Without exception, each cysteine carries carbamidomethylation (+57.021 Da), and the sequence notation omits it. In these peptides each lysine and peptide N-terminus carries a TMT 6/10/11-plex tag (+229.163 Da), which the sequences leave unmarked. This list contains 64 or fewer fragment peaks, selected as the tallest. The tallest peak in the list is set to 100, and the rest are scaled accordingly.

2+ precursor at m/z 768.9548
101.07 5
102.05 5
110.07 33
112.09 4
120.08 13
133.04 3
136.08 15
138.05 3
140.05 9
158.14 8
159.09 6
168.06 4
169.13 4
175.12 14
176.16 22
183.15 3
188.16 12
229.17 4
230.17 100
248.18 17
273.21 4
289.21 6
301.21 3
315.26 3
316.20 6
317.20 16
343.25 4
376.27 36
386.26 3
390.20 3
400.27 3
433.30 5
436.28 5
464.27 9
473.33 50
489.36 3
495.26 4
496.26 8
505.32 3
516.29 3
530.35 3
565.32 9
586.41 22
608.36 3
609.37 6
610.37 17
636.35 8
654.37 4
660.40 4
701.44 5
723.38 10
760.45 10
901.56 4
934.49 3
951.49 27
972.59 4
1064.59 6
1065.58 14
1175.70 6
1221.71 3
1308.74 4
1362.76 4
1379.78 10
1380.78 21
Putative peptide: SFTASLDLPK
Probability: 0.99
PTMs: only the fixed ones
Elemental formula: C65[13C]8H119N13[15N]2O20
Cleavages seen: 9 of 9
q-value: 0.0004
Stretches of unproven order: none
Ions assigned:
120.08 → immonium F
230.17 → tag ion
289.21 → a1
317.20 → b1
376.27 → y1
436.28 → a2
464.27 → b2
473.33 → y2
565.32 → b3
586.41 → y3
608.36 → a4
636.35 → b4
701.44 → y4
723.38 → b5
901.56 → y6
951.49 → b7
972.59 → y7
1064.59 → b8

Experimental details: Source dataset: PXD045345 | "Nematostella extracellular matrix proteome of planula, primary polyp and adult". The sample analysed here came from Nematostella vectensis. Sample details: material: decellularized mesoglea (extracellular matrix). Proteolysis was carried out with trypsin. Tandem mass spectra were obtained on Q Exactive.